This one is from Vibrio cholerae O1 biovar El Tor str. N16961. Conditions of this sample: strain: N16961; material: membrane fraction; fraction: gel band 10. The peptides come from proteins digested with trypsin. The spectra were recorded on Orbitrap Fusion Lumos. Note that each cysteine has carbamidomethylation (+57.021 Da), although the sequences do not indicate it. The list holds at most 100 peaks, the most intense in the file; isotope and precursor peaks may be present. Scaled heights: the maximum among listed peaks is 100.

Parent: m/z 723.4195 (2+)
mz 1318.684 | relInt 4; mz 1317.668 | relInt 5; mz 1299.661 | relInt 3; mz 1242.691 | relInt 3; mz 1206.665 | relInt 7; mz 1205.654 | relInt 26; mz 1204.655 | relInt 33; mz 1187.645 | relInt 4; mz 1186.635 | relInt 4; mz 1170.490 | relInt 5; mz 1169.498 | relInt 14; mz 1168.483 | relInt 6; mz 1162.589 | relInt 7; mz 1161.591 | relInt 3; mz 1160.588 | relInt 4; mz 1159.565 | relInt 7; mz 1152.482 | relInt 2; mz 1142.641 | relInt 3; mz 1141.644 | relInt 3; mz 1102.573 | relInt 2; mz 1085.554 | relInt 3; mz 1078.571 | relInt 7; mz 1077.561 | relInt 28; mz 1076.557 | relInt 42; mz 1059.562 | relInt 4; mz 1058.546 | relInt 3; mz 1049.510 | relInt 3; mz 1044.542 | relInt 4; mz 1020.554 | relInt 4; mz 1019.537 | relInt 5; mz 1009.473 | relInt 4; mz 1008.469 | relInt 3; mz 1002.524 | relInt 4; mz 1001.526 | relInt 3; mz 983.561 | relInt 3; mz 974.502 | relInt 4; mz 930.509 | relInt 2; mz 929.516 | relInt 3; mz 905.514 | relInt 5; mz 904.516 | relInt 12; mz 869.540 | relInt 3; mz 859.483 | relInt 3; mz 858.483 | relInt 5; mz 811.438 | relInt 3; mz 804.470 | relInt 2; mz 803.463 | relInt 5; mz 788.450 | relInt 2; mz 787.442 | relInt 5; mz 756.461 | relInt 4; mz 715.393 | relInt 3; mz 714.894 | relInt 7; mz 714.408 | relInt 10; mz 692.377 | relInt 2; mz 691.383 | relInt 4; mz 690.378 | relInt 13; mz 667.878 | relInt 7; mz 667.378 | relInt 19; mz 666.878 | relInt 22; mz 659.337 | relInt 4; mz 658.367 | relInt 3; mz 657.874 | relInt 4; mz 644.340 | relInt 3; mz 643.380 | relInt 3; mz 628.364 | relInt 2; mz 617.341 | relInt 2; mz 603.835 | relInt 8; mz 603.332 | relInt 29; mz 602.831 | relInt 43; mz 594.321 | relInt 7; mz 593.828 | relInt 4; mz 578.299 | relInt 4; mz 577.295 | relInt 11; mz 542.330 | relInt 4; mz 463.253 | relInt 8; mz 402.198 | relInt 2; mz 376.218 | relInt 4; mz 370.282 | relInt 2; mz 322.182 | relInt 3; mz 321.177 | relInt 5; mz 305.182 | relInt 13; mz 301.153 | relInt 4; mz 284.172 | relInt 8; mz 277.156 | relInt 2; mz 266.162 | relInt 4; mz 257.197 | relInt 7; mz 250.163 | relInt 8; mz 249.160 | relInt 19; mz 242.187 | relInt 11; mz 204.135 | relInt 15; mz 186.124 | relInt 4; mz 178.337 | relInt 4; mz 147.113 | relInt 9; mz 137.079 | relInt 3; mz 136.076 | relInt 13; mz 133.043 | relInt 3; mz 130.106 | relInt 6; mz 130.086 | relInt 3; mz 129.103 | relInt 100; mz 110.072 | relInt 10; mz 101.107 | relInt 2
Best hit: IKKGDTILNSATGK, very strong
Elemental formula: C62H112N18O21 | Calculated mass: 1444.8249 Da | Error: -0.3 ppm | Intensity explained: 70% | Cleavages seen: 13 of 13 | Protein match: Elongation factor G 2 (fusA2, Q9KPM5) | Position in protein: 333-346 | Residues whose order the peaks leave open: none
Peak identities: 129.103 y1-H2O, 602.831 y12^2, 1076.557 y11, 1204.655 y12, 603.332 y12^2+i, 1077.561 y11+i, 1205.654 y12+i, 666.878 y13^2, 667.378 y13^2+i, 204.135 y2, 690.378 y7, 305.182 y3, 904.516 y9, 242.187 b2, 577.295 y6, 147.113 y1, 463.253 y5, 603.835 y12^2+2i, 1206.665 y12+2i, 667.878 y13^2+2i, 594.321 y12-NH3^2, 1078.571 y11+2i, 257.197 internal KK, 130.106 y1-H2O+i, 1019.537 y10, 905.514 y9+i, 803.463 y8, 186.124 y2-H2O, 542.330 b5, 376.218 y4, 691.383 y7+i, 301.153 internal KGD, 593.828 y12-H2O^2, 756.461 b7, 1186.635 y12-H2O, 1187.645 y12-H2O+i, 657.874 y13-H2O^2, 578.299 y6+i, 1058.546 y11-H2O, 130.086 y1-NH3, 658.367 y13-NH3^2, 869.540 b8, 1001.526 y10-H2O, 643.380 b6, 804.470 y8+i, 402.198 internal KGDT, 101.107 imm K, 370.282 b3